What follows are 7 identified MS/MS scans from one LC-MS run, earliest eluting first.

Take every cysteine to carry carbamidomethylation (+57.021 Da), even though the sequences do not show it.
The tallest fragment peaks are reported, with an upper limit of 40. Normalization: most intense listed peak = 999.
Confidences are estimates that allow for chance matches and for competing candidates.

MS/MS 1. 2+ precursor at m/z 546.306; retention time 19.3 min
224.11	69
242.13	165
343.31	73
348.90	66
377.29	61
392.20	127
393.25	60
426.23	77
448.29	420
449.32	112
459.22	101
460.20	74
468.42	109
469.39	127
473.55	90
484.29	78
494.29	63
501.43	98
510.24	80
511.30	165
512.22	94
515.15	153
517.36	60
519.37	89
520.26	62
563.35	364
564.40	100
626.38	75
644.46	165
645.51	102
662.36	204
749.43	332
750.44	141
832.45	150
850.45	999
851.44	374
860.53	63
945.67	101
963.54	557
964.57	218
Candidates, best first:
  KLTSVDATTR - almost certain
Chemical formula: C45H82N14O17
Intensity explained: 72%
Bond coverage: 7 of 9
Order not shown by the fragments: T8-R10
Interpreted peaks:
* 850.45 = y8
* 963.54 = y9
* 448.29 = y4
* 851.44 = y8 M+1
* 563.35 = y5
* 749.43 = y7
* 964.57 = y9 M+1
* 662.36 = y6
* 644.46 = b6
* 242.13 = b2
* 511.30 = b5-H2O
* 832.45 = y8-H2O
* 750.44 = y7 M+1
* 449.32 = y4 M+1
* 564.40 = y5 M+1
* 626.38 = b6-H2O
* 343.31 = b3
* 224.11 = b2-H2O
* 377.29 = y3

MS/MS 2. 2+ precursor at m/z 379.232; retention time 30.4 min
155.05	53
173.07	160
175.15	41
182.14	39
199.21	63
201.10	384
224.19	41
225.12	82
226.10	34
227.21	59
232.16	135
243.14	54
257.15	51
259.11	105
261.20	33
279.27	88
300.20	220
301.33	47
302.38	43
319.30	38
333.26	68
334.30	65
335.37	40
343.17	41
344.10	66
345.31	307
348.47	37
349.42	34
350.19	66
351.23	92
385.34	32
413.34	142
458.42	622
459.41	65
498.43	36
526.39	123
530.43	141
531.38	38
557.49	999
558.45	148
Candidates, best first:
  AEVILGR - almost certain
Chemical formula: C33H60N10O10
Intensity explained: 71%
Bond coverage: 5 of 6
Order not shown by the fragments: A1-E2
Interpreted peaks:
* 557.49 = y5
* 458.42 = y4
* 201.10 = b2
* 345.31 = y3
* 300.20 = b3
* 173.07 = a2
* 558.45 = y5 M+1
* 413.34 = b4
* 232.16 = y2
* 526.39 = b5
* 279.27 = y5++
* 459.41 = y4 M+1
* 175.15 = y1
* 498.43 = a5
* 385.34 = a4

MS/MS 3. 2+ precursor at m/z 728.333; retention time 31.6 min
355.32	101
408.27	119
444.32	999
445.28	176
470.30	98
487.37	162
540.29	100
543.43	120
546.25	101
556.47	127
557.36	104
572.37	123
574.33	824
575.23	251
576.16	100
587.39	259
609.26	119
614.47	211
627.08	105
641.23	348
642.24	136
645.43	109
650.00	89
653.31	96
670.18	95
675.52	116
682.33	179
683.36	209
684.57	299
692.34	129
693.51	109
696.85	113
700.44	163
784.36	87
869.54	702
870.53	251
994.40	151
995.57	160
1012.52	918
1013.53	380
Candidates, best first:
  LDADGDPDNVPEKA - highly likely
Chemical formula: C60H94N16O26
Intensity explained: 46%
Bond coverage: 4 of 13
Order not shown by the fragments: L1-D2, A3-D6, P7-N9, P11-A14
Interpreted peaks:
* 444.32 = y4
* 1012.52 = b10
* 869.54 = y8
* 1013.53 = b10 M+1
* 587.39 = b6
* 870.53 = y8 M+1
* 614.47 = y12++
* 445.28 = y4 M+1
* 995.57 = b10-NH3
* 543.43 = y5

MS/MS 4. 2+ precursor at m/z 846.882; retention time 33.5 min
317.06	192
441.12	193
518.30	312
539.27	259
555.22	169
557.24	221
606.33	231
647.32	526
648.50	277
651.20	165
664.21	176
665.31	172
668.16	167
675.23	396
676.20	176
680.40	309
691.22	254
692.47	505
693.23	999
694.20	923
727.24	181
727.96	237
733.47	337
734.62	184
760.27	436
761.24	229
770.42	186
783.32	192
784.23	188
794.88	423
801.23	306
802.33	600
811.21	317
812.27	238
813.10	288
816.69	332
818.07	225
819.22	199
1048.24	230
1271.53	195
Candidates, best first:
  DAENNTNSSIEIEEK - highly likely
Chemical formula: C67H109N19O32
Intensity explained: 18%
Bond coverage: 4 of 14
Order not shown by the fragments: D1-T6, N7-S9, I12-K15
Interpreted peaks:
* 647.32 = y5
* 760.27 = y6
* 518.30 = y4
* 648.50 = y5 M+1
* 1048.24 = y9
* 761.24 = y6 M+1
* 1271.53 = b12-NH3

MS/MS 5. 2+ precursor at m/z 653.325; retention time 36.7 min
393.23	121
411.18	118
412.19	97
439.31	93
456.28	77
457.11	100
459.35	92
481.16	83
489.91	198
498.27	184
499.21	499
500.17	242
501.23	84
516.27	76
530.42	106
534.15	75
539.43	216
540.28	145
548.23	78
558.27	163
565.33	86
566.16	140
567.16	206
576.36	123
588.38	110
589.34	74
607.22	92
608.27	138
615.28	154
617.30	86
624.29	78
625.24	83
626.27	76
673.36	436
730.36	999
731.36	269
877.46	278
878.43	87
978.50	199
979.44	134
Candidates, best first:
  EVVTFGPGQESR - almost certain
Chemical formula: C56H88N16O20
Intensity explained: 53%
Bond coverage: 5 of 11
Order not shown by the fragments: E1-V2, P7-R12
Interpreted peaks:
* 730.36 = y7
* 673.36 = y6
* 877.46 = y8
* 731.36 = y7 M+1
* 539.43 = y10++
* 978.50 = y9
* 489.91 = y9++
* 558.27 = y5-H2O or b5-H2O
* 615.28 = b6-H2O
* 979.44 = y9 M+1
* 576.36 = b5 or y5
* 411.18 = b4-H2O
* 439.31 = y8++
* 878.43 = y8 M+1
* 548.23 = a5

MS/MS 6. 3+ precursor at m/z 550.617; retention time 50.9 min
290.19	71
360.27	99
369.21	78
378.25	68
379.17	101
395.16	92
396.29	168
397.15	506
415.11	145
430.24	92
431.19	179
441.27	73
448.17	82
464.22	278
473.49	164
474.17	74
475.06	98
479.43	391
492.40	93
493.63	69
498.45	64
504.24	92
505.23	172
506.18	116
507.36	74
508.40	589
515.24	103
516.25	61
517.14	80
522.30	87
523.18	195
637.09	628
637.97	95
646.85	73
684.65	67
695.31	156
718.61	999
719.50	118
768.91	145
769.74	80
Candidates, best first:
  ITYPEDVEVSVKDR - almost certain
Chemical formula: C72H116N18O26
Intensity explained: 38%
Bond coverage: 7 of 13
Order not shown by the fragments: E5-E8, V9-S10, V11-K12, D13-R14
Interpreted peaks:
* 718.61 = y12++
* 637.09 = y11++
* 479.43 = y12+++
* 768.91 = y13++
* 360.27 = b3-H2O or b6++
* 475.06 = b4
* 517.14 = y4
* 474.17 = b8++
* 290.19 = y2
* 378.25 = b3

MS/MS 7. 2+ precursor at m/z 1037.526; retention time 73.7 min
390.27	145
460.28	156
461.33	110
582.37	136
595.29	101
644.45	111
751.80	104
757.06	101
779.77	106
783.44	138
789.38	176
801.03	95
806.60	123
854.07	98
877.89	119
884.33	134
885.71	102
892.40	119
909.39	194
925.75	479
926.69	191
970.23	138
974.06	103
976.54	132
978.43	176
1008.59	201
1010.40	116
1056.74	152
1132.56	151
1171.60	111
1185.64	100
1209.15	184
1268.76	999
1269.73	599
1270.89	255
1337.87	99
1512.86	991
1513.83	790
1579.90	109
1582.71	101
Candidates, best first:
  VGTCGSPFPDMPLAALAITR - highly likely
Chemical formula: C91H148N24O27S2
Intensity explained: 60%
Bond coverage: 8 of 19
Order not shown by the fragments: V1-T3, C4-S6, P7-F8, P12-A14, A15-L16, A17-R20
Interpreted peaks:
* 1268.76 = y12
* 1512.86 = y14
* 1513.83 = y14 M+1
* 1269.73 = y12 M+1
* 925.75 = y9
* 909.39 = y17++
* 926.69 = y9 M+1
* 460.28 = y4
* 1056.74 = y10
* 390.27 = a4
* 806.60 = b8
* 1171.60 = y11
* 644.45 = y6
* 757.06 = y14++

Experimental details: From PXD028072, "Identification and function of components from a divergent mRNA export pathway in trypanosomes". Origin (species): Trypanosoma cruzi Dm28c. Sample conditions: strain: Dm28c; treatment: pull-down bait TceIF4AIII. Protein cleavage by trypsin. The mass spectrometer was LTQ Orbitrap XL ETD. Fragment masses are of low resolution, good to about 0.5 m/z.